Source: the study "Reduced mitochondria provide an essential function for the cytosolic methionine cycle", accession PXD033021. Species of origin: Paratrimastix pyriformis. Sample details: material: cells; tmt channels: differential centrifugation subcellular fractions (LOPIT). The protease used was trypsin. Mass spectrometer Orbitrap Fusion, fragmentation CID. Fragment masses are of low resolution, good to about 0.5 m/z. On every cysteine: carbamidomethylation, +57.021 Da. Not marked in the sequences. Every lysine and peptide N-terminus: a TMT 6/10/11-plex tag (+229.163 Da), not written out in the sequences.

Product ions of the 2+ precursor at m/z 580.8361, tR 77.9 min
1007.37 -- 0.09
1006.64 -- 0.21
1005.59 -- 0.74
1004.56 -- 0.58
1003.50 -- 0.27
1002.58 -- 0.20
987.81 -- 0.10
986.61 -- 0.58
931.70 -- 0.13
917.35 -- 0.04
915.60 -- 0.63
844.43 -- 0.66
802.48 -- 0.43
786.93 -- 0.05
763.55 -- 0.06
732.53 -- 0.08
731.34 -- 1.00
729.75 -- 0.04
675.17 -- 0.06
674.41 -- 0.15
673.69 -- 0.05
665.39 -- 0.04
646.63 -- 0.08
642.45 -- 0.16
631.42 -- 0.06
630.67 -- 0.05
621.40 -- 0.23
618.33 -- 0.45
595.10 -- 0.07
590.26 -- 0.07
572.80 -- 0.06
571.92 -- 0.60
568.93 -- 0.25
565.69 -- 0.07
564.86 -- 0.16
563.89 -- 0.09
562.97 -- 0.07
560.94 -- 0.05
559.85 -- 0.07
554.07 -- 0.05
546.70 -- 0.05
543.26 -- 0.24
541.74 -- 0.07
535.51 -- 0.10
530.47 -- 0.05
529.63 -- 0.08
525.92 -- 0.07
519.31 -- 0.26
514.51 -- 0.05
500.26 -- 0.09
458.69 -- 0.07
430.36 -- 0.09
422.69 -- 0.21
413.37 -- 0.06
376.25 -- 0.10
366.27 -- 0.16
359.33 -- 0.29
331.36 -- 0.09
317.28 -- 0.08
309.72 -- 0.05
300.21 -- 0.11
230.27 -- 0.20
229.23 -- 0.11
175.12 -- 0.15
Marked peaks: y1 at 175.12; y2-NH3 at 229.23; y3-NH3 at 300.21; y3 at 317.28; a1 at 331.36; b1 at 359.33; y4-NH3 at 413.37; y4 at 430.36; b2 at 519.31; y5 at 543.26; precursor-H2O++ at 571.92; a3 at 590.26; b3 at 618.33; y6 at 642.45; b4 at 731.34; b4 isotope at 732.53; y7 at 802.48; b5 at 844.43; b6 at 915.60; b7 at 986.61
Best match: ECVLLAAR (prob. 99%)
Formula: C47[13C]4H90N13[15N]O14S
Calculated monoisotopic mass: 1159.6586 Da
Precursor mass error: -0.8 ppm
Cleavages seen: 7 of 7
Source protein: acetyl-CoA carboxytransferase (PAPYR_5624, A0ABQ8UHD7)
Species: Paratrimastix pyriformis
Observed mass: 1159.658 Da
Order not shown by the fragments: none